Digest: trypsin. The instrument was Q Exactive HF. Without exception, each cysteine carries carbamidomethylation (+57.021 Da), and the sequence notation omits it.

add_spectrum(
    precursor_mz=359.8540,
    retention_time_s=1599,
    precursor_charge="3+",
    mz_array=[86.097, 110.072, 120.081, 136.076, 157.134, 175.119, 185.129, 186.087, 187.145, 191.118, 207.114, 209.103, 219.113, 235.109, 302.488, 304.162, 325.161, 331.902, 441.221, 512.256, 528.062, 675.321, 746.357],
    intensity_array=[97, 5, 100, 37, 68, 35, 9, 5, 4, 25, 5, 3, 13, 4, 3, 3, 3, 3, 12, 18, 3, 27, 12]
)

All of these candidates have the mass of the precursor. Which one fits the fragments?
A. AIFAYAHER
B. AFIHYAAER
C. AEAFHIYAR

A fits best. b and y ions with a match: 7 for A, 4 for B and 1 for C.

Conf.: 99%
Interpreted peaks: 175.119 is y1 | 304.162 is y2 | 441.221 is y3 | 512.256 is y4 | 675.321 is y5 | 746.357 is y6 | 185.129 is b2 | 157.134 is a2 | 191.118 is internal FA-CO | 207.114 is internal AY-CO | 209.103 is internal AH | 219.113 is internal FA | 235.109 is internal AY | 86.097 is imm. L/I | 110.072 is imm. H | 120.081 is imm. F | 136.076 is imm. Y